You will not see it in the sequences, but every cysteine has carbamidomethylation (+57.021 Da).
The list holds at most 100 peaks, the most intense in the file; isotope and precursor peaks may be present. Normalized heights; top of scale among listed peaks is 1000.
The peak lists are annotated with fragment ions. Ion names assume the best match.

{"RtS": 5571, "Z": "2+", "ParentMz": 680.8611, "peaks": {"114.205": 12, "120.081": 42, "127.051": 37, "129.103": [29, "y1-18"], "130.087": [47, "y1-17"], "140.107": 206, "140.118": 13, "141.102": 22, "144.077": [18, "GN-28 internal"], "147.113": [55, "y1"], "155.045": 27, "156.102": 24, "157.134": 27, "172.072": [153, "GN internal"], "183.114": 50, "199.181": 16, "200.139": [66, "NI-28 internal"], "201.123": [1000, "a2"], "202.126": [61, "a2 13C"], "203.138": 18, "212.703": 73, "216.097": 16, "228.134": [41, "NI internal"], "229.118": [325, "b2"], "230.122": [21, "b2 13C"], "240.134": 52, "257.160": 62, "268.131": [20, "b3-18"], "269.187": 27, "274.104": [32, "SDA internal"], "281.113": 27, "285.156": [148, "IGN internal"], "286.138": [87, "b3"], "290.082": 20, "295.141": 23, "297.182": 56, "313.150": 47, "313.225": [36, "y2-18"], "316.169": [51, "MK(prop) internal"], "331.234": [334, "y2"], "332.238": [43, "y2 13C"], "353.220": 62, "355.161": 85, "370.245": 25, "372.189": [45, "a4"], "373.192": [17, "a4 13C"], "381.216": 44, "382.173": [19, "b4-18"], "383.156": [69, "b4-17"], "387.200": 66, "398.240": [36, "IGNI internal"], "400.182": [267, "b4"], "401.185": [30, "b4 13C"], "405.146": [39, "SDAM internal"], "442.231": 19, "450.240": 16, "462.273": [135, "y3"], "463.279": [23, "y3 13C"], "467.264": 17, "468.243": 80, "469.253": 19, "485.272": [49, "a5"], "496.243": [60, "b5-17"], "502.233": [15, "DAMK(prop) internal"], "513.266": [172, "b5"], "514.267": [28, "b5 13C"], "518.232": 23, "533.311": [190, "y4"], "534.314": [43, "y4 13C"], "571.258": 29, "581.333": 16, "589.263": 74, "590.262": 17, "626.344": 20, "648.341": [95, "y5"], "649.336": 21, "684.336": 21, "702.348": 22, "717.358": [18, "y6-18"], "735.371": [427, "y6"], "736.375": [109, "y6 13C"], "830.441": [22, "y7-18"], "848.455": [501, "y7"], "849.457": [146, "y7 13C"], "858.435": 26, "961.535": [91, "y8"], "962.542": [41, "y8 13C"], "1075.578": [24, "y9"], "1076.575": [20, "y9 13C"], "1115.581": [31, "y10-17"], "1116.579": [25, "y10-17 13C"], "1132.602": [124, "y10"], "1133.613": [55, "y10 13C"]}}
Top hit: DIGNIISDAMK(prop)K (prob. 90%)
Elemental formula: C58H101N15O20S | Bonds covered: 10 of 11 | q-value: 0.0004 | From protein: 60 kDa heat shock protein, mitochondrial (Hspd1, P63038) | Location: 181-192 | Observed mass: 1359.708 Da

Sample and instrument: Origin (species): Mus musculus. Recorded for this sample: strain: 3T3-L1; material: differentiating adipocyte cells; extract: acetyl-lysine peptide immunoaffinity enrichment. Protein digestion was performed with trypsin. Note that the instrument was Q Exactive HF.